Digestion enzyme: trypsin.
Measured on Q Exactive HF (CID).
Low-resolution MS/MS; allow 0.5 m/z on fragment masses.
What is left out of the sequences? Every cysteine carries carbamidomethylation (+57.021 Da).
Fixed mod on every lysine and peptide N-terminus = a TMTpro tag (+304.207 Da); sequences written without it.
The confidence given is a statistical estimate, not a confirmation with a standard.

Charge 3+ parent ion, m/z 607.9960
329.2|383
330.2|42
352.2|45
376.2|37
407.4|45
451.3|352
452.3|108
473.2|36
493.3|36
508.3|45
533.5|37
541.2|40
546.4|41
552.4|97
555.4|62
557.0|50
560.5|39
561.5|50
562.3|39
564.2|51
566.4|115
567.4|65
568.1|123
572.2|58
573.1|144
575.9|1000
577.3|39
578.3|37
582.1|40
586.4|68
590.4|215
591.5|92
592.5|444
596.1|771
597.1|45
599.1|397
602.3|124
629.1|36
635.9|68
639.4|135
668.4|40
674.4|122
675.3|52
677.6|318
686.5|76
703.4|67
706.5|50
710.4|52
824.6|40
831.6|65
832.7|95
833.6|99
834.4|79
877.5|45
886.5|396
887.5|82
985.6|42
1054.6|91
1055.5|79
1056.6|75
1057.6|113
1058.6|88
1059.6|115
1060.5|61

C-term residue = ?
Lysine [K].

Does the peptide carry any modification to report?
No, none.

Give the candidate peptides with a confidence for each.
1. FPQAENQHDK | 0.99

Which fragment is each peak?
451.3 y1 | 560.5 b7++ | 566.4 y2 | 573.1 y7++ | 602.3 parent-H2O+++ | 677.6 b3 or b9-H2O++ | 703.4 y3 | 831.6 y4 | 877.5 b5 | 1057.6 y6-NH3 | 1058.6 y6-NH3 iso1

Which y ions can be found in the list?
y1, y2, y3, y4 and y7.